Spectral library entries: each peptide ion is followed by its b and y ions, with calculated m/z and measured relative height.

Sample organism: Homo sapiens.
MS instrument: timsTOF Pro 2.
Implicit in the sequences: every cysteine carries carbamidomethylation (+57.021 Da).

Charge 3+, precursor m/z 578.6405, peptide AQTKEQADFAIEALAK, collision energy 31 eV
* 218.150(34%) "y2"
* 301.151(56%) "b3"
* 322.703(35%) "y6²⁺"
* 331.234(31%) "y3"
* 402.271(33%) "y4"
* 489.269(39%) "y9²⁺"
* 531.314(92%) "y5"
* 558.288(28%) "b5"
* 602.304(35%) "b11²⁺"
* 644.398(100%) "y6"
* 686.347(30%) "b6"
* 715.435(51%) "y7"
* 717.385(27%) "y13²⁺"
* 757.384(26%) "b7"
* 758.886(26%) "b14²⁺"
* 767.909(96%) "y14²⁺"
* 831.938(31%) "y15²⁺"
* 862.503(48%) "y8"
* 872.411(77%) "b8"
* 977.530(39%) "y9"
* 1019.479(51%) "b9"
* 1048.567(21%) "y10"
* 1090.516(29%) "b10"
* 1176.626(5%) "y11"

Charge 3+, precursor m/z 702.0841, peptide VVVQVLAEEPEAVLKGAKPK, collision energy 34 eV
* 244.166(15%) "y2"
* 298.213(16%) "b3"
* 372.261(14%) "y3"
* 426.271(28%) "b4"
* 456.305(17%) "y9²⁺"
* 500.319(13%) "y5"
* 525.340(18%) "b5"
* 569.353(32%) "y11²⁺"
* 628.414(15%) "y6"
* 633.874(40%) "y12²⁺"
* 638.424(13%) "b6"
* 698.396(54%) "y13²⁺"
* 709.461(14%) "b7"
* 733.914(100%) "y14²⁺"
* 741.498(21%) "y7"
* 790.456(72%) "y15²⁺"
* 831.477(17%) "b16²⁺"
* 838.503(12%) "b8"
* 839.991(94%) "y16²⁺"
* 840.567(5%) "y8"
* 904.020(57%) "y17²⁺"
* 911.604(8%) "y9"
* 953.554(26%) "y18²⁺"
* 967.546(26%) "b9"
* 1003.088(14%) "y19²⁺"
* 1040.646(15%) "y10"
* 1137.699(36%) "y11"
* 1264.678(10%) "b12"
* 1266.742(11%) "y12"
* 1395.784(10%) "y13"

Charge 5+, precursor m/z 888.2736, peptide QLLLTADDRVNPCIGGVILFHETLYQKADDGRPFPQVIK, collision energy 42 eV
* 242.150(100%) "b2"
* 355.234(47%) "b3"
* 468.318(25%) "b4"
* 521.314(41%) "y9²⁺"
* 569.366(17%) "b5"
* 578.827(41%) "y10²⁺"
* 584.377(26%) "y5"
* 640.403(23%) "b6"
* 735.907(40%) "y13²⁺"
* 755.430(19%) "b7"
* 828.498(24%) "y7"
* 881.468(51%) "y15²⁺"
* 938.010(32%) "y16²⁺"
* 968.520(59%) "b18²⁺"
* 988.534(34%) "y17²⁺"
* 1041.620(12%) "y9"
* 1053.055(38%) "y18²⁺"
* 1121.584(35%) "y19²⁺"
* 1167.125(29%) "b21²⁺"
* 1239.669(22%) "b11"
* 1251.661(27%) "y21²⁺"
* 1308.203(31%) "y22²⁺"
* 1342.711(44%) "y12"
* 1357.737(39%) "y23²⁺"
* 1414.758(26%) "y25²⁺"
* 1470.806(13%) "y13"

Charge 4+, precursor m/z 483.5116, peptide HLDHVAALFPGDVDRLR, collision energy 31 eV
* 222.656(35%) "y3²⁺"
* 251.150(18%) "b2"
* 252.122(27%) "b4²⁺"
* 288.203(44%) "y2"
* 301.656(34%) "b5²⁺"
* 329.703(20%) "y5²⁺"
* 337.174(34%) "b6²⁺"
* 366.177(53%) "b3"
* 372.693(31%) "b7²⁺"
* 415.728(22%) "y7²⁺"
* 444.304(44%) "y3"
* 464.254(88%) "y8²⁺"
* 503.236(100%) "b4"
* 537.788(29%) "y9²⁺"
* 559.331(24%) "y4"
* 594.330(25%) "y10²⁺"
* 602.305(14%) "b5"
* 629.849(45%) "y11²⁺"
* 658.399(20%) "y5"
* 665.367(20%) "y12²⁺"
* 673.342(33%) "b6"
* 714.902(16%) "y13²⁺"
* 744.367(33%) "b14²⁺"
* 744.379(50%) "b7"
* 773.426(5%) "y6"
* 830.448(24%) "y7"
* 857.463(16%) "b8"
* 927.501(20%) "y8"
* 1074.569(12%) "y9"
* 1187.653(11%) "y10"